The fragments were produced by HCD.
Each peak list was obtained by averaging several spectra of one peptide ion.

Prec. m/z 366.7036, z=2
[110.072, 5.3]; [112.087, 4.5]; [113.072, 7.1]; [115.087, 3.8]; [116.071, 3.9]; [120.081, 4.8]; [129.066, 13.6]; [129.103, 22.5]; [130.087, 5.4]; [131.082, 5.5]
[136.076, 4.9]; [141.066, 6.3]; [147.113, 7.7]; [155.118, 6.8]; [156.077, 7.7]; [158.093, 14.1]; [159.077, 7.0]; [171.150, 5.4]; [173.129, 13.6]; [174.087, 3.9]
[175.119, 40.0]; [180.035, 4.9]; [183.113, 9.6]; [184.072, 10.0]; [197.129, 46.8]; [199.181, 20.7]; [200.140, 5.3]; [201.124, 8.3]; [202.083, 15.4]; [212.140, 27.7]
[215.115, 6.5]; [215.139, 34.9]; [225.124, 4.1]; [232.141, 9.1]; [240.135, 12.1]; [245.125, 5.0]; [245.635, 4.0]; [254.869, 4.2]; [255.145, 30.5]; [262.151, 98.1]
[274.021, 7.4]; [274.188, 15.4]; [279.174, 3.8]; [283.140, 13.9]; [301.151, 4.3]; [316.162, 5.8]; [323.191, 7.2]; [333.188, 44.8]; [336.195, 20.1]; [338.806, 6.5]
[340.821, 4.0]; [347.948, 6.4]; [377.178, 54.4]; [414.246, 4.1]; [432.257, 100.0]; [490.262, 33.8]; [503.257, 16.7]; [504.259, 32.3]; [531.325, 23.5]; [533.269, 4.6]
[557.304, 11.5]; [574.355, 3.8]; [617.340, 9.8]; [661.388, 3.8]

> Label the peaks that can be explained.
y4+ at 432.26 | y3+ at 333.19 | y1+ at 175.12 | y5+ at 531.33 | b2+ at 202.08 | y1-NH3+ at 158.09 | b3-H2O+ at 283.14 | b2-H2O+ at 184.07 | y2+ at 232.14 | y2-NH3+ at 215.12 | y3-NH3+ at 316.16 | immonium R-NH3 at 112.09 | b3+ at 301.15 | y4-H2O+ at 414.25 | a2+ at 174.09

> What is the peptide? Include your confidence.
- [+43.0058]-GTVVTGR, 99%